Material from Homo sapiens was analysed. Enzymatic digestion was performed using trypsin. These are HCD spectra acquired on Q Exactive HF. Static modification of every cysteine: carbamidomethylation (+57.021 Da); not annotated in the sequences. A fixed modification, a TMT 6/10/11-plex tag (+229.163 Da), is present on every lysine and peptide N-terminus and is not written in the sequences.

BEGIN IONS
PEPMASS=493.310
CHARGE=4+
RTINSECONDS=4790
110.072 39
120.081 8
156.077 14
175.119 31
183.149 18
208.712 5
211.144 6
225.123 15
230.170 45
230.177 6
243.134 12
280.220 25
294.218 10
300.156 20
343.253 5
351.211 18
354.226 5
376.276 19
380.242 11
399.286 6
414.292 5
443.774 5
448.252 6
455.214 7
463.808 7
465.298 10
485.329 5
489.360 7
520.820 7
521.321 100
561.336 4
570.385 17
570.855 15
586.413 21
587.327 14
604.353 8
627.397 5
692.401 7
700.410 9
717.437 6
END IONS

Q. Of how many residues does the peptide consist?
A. Peptide length = 13 residues.

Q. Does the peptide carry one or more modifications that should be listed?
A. No.

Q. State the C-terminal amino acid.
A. Arginine, symbol R.

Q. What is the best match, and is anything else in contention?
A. KPIEDVLLSSVRR
Conf.: 0.99

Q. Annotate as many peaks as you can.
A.
b5++: 521.321
cleaved tag: 230.170
y1: 175.119
b6++: 570.855
y8++: 465.298
b1++: 294.218
y6-NH3: 700.410
y5: 604.353
y12++: 692.401
int. PIED: 455.214
b4++: 463.808
y6: 717.437
b3++: 399.286
b7++: 627.397

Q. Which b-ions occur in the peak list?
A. b1, b3, b4, b5, b6 and b7.

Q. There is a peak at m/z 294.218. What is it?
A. The ion at m/z 294.218 is b1++, corresponding to the first residue (K), charge 2+.